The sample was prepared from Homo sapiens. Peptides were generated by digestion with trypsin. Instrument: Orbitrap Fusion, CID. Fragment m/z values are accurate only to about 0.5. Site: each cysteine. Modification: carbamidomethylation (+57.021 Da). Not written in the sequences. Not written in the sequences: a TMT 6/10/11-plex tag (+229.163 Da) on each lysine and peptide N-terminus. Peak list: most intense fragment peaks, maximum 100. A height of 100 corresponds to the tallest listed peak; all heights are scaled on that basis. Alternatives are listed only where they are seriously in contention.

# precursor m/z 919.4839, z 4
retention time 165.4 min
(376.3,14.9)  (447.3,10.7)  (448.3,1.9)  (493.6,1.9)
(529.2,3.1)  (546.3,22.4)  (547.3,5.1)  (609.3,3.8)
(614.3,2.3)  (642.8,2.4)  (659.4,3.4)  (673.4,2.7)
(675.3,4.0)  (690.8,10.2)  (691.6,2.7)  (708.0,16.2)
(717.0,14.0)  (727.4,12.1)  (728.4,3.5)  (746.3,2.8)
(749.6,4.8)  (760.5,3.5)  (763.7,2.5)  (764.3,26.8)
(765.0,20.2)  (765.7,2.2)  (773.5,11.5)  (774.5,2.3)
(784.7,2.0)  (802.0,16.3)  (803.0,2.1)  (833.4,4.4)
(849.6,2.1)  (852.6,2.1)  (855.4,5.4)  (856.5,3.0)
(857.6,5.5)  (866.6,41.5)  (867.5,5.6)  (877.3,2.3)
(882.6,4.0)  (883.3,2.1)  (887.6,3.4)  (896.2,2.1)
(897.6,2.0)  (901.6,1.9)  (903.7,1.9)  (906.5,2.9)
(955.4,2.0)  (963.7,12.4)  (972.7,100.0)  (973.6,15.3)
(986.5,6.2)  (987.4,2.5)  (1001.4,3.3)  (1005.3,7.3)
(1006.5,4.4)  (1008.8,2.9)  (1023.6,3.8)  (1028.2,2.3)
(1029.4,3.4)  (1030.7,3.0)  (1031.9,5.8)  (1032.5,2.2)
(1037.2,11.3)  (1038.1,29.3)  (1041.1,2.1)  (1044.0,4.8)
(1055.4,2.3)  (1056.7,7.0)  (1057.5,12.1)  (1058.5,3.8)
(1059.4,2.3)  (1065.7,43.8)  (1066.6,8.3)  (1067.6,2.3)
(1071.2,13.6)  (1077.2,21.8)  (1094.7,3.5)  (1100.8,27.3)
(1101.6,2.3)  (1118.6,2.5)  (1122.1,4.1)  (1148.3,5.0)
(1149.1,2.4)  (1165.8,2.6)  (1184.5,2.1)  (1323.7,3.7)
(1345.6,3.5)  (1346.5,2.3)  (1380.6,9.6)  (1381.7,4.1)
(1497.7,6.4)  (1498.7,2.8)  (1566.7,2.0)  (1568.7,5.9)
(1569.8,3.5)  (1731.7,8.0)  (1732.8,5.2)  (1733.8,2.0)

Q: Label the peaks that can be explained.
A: 376.3: y1; 447.3: y2; 546.3: y3; 659.4: y4; 760.5: y5; 765.0: y13^2; 972.7: y17^2; 1037.2: y18^2; 1065.7: y19^2; 1122.1: y20^2; 1165.8: y21^2; 614.3: b4; 727.4: b5; 855.4: b6; 986.5: b7; 1057.5: b8; 1345.6: b10; 717.0: b11^2; 773.5: b12^2; 802.0: b13^2; 1731.7: b14; 866.6: b14^2; 1023.6: b17^2; 963.7: y17-H2O^2; 448.3: y2 M+1; 547.3: y3 M+1; 728.4: b5 M+1; 856.5: b6 M+1; 987.4: b7 M+1; 1058.5: b8 M+1; 1346.5: b10 M+1; 1732.8: b14 M+1

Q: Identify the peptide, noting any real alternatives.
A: ANQAIQMACQSLGEPGCTQAQVLSAATIVAK, probability 99%

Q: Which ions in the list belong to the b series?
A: b4, b5, b6, b7, b8, b10, b11, b12, b13, b14 and b17.

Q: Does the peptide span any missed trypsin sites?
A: None.